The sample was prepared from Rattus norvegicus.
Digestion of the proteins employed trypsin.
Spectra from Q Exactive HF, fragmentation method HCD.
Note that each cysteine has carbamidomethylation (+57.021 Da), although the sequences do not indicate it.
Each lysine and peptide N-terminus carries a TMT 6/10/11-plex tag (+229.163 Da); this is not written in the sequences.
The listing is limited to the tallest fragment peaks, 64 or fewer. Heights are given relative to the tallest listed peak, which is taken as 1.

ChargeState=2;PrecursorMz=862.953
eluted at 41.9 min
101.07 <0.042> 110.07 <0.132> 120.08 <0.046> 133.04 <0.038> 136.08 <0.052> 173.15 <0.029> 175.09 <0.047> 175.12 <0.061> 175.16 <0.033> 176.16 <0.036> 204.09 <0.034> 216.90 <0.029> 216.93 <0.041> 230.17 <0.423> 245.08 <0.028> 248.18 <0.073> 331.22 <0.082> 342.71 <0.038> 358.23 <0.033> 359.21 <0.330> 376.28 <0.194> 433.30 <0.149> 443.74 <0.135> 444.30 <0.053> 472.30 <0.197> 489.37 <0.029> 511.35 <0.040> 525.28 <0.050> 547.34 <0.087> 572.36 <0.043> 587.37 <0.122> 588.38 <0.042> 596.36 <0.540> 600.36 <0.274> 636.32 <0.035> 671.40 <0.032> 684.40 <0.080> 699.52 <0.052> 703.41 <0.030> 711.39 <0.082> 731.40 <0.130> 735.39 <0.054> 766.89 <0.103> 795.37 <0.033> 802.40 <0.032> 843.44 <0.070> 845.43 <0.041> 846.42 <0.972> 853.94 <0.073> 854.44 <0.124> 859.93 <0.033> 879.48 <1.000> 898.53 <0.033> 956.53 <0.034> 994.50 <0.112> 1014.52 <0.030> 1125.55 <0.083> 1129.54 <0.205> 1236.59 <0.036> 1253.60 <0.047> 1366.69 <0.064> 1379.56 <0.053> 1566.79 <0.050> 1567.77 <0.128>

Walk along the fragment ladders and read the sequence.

Precursor at m/z 862.953 and 2+, hence neutral mass 1723.891 Da.

The y ions, taken from the C-terminus, build up from water plus a proton (19.018):
y1 376.28: +357.26 = K(+229.16)
y2 433.30: +57.02 = G
y3 596.36: +163.06 = Y
y4 711.39: +115.03 = D
y6 879.48: +168.09 = a mass that would fit A + P
y7 994.50: +115.02 = D
y8 1125.55: +131.05 = M
y9 1253.60: +128.05 = Q
y10 1366.69: +113.09 = L/I
How far from the last y ion to MH+? 358.21 = E with the terminal +229.16

Start at 1.007 (a proton) and follow the b series from the N-terminus:
b1 359.21: +358.20 = E with the terminal +229.16
b2 472.30: +113.09 = L/I
b3 600.36: +128.06 = Q
b4 731.40: +131.04 = M
b5 846.42: +115.02 = D
b7 1014.52: +168.10 = a mass that would fit A + P
b8 1129.54: +115.02 = D
Whole peptide (MH+, less water) minus the last b ion: 577.35 = an open gap

These singly charged ions give only part of the sequence: ELQMD[168.10 Da]DYGK. Any L could be I.

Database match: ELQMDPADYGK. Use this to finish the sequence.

- PA: calculated 168.090, observed 168.10
Its calculated mass is 1723.886 Da, and the precursor gives 1723.891.

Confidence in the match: confident, 99%
What each peak is: y6 at 879.48; b5 at 846.42; y3 at 596.36; whole tag at 230.17; b1 at 359.21; b3 at 600.36; b8 at 1129.54; b2 at 472.30; y1 at 376.28; y2 at 433.30; b4 at 731.40; p-NH3^2 at 854.44; y7 at 994.50; y8 at 1125.55; y4 at 711.39; a1 at 331.22; p-H2O^2 at 853.94; y10 at 1366.69; a2 at 444.30; Imm-Y at 136.08; y9 at 1253.60; a3 at 572.36; Imm-Q at 101.07; b7 at 1014.52